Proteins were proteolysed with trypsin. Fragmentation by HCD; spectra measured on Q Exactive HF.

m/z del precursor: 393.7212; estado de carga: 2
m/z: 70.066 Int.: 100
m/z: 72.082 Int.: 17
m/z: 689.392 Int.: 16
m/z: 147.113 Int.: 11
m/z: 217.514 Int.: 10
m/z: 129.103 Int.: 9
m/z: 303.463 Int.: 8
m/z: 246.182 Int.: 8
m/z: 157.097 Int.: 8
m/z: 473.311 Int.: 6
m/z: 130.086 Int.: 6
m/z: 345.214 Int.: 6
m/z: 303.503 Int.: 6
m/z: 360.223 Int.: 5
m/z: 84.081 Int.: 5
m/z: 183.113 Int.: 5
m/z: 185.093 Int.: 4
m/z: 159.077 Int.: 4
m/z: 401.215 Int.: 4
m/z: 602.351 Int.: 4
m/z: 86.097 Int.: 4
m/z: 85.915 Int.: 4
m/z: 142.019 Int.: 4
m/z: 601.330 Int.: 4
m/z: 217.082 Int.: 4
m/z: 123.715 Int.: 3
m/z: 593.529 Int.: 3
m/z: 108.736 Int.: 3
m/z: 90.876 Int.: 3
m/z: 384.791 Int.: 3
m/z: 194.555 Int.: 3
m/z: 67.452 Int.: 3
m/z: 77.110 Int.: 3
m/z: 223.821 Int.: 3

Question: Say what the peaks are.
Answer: 70.066 -> imm P, 72.082 -> imm V, 689.392 -> y6, 147.113 -> y1, 129.103 -> y1-H2O, 246.182 -> y2, 157.097 -> a2, 473.311 -> y4, 130.086 -> y1-NH3, 360.223 -> y3, 84.081 -> imm K-NH3, 185.093 -> b2, 602.351 -> y5, 86.097 -> imm L/I, 217.082 -> int. SE

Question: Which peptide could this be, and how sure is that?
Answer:
  PSELNVK (prob. 99%)

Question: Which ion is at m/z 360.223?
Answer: At m/z 360.223 the ion is y3, which denotes the last 3 residues (NVK), charge 1+.

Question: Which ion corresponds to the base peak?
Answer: Ion imm P is the peak at m/z 70.066: the immonium ion of proline.

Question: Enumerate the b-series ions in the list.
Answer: b2.

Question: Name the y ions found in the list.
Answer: y1, y2, y3, y4, y5 and y6.